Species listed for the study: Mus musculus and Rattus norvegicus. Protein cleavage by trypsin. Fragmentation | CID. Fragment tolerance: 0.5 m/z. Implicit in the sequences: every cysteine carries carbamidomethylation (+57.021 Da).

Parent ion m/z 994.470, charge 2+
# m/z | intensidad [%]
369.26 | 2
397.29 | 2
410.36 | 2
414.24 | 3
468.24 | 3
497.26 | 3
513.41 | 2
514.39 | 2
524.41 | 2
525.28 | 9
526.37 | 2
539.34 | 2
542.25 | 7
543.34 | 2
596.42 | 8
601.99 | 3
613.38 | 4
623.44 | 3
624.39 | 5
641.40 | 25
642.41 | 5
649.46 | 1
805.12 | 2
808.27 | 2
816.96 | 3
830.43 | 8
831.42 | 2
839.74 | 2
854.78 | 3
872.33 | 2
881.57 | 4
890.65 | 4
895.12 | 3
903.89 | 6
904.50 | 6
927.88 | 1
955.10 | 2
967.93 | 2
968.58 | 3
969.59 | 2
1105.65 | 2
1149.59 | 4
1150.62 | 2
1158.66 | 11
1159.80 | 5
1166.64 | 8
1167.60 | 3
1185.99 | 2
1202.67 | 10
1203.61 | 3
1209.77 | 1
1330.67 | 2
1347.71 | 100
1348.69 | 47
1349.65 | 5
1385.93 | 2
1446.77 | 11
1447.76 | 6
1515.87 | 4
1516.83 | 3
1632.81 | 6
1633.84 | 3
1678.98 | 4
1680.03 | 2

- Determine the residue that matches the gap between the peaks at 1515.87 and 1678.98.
  Delta = 163.11; match: tyrosine (Y) (residue mass 163.06).

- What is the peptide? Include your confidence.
  1. AGVQWVPTYRPEMYQY (very strong, 99%)

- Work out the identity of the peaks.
  524.41 b5-H2O
525.28 b5-NH3
526.37 b5-NH3 13C
542.25 b5
543.34 b5 13C
613.38 a6
623.44 b6-H2O
624.39 b6-NH3
641.40 b6
642.41 b6 13C
816.96 y12++
830.43 y6
831.42 y6 13C
968.58 y7-H2O
1149.59 y8
1150.62 y8 13C
1158.66 b10
1159.80 b10 13C
1330.67 y10-NH3
1347.71 y10
1348.69 y10 13C
1446.77 y11
1447.76 y11 13C
1515.87 b13
1516.83 b13 13C
1632.81 y12
1633.84 y12 13C
1678.98 b14
1680.03 b14 13C

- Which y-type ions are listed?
  y6, y8, y10, y11 and y12.

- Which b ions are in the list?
  b5, b6, b10, b13 and b14.

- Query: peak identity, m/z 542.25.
  The peak at m/z 542.25 belongs to b5, i.e. the first 5 residues (AGVQW), charge 1+.

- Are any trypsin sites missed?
  No site was missed.